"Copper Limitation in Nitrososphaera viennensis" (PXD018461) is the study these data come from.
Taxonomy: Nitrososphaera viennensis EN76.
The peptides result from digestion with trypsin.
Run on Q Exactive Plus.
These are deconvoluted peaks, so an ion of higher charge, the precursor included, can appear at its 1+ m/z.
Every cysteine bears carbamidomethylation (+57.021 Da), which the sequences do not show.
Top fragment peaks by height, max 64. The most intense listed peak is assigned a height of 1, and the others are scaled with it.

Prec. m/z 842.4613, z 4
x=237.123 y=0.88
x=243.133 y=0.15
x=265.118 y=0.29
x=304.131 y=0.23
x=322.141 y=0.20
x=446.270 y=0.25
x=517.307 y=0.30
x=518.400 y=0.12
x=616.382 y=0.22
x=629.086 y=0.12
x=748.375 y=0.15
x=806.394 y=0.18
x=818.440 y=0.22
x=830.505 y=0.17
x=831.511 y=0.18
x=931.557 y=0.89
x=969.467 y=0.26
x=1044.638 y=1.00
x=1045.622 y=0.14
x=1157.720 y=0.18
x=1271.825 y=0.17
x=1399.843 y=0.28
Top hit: YTGINEKYIGAGSGSDQIIELLLTTLVAGNKK 90%
Chemical formula: C150H248N38O49
Intensity explained: 86%
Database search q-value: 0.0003
Residues whose order the peaks leave open: Y1-T2, I4-K7, I9-I19, E20-L21, T25-L26, G29-K32
Peak assignments:
y4: 446.270
y5: 517.307
y6: 616.382
y8: 830.505
y9: 931.557
y10: 1044.638
y11: 1157.720
y13: 1399.843
b2: 265.118
b3: 322.141
b7: 806.394
b8: 969.467
b3-H2O: 304.131
a2: 237.123
internal IE: 243.133
y8 13C: 831.511